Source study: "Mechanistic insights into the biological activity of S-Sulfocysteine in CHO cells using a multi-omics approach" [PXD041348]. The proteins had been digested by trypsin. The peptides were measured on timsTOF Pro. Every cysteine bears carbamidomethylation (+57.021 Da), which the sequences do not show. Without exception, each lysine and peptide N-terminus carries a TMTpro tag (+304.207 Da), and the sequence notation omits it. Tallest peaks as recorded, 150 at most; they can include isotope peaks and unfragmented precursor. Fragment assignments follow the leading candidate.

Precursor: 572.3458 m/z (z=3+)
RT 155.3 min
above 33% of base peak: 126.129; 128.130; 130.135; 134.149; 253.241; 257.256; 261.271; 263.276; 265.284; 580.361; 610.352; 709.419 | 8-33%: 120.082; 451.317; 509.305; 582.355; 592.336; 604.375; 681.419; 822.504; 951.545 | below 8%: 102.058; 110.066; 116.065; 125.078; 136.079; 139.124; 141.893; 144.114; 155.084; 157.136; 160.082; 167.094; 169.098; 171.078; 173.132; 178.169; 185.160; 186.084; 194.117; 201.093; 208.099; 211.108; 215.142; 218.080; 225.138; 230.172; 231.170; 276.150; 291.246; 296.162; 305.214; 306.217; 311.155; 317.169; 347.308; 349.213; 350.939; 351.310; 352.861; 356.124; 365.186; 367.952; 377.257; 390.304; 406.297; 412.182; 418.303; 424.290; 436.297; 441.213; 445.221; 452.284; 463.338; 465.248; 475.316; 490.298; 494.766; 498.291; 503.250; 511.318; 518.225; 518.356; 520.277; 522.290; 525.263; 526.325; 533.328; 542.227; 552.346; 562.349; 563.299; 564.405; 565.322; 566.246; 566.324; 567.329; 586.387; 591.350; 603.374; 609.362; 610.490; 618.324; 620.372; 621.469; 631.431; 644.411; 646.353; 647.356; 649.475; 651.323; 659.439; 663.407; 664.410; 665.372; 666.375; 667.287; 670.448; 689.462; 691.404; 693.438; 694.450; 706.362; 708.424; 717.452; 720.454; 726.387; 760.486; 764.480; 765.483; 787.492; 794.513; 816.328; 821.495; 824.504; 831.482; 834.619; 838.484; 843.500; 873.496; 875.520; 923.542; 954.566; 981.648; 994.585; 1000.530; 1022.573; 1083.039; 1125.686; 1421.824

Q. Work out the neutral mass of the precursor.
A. By the relation M = (m/z − 1.00728) × 3, M is 1714.016 Da.

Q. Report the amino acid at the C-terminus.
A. Lysine (K).

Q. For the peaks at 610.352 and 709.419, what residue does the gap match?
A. The gap amounts to 99.067; the matching residue is valine (V) at residue mass 99.068.

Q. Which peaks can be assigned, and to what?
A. 120.082: imm. F | 126.129: reporter ion | 128.130: reporter ion | 130.135: reporter ion | 134.149: reporter ion | 305.214: tag ion | 306.217: tag ion 13C | 424.290: a1 | 451.317: y1 | 452.284: b1 | 509.305: b2 | 562.349: y2-18 | 580.361: y2 | 582.355: a3 | 592.336: b3-18 | 610.352: b3 | 681.419: a4 | 691.404: b4-18 | 693.438: y3 | 709.419: b4 | 764.480: y4 | 765.483: y4 13C | 794.513: a5 | 822.504: b5 | 875.520: y5-18 | 951.545: b6 | 994.585: a7 | 1022.573: b7

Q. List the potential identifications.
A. FGTVLEALEK
Estimated probability: 99%

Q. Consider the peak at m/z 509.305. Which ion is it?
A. The signal at m/z 509.305 is annotated b2: the first 2 residues (FG), charge 1+.

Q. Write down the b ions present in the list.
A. b1, b2, b3, b4, b5, b6 and b7.

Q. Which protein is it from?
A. Coiled-coil and C2 domain-containing protein 1B (Cc2d1b, G3GVZ4), residues 317 to 326.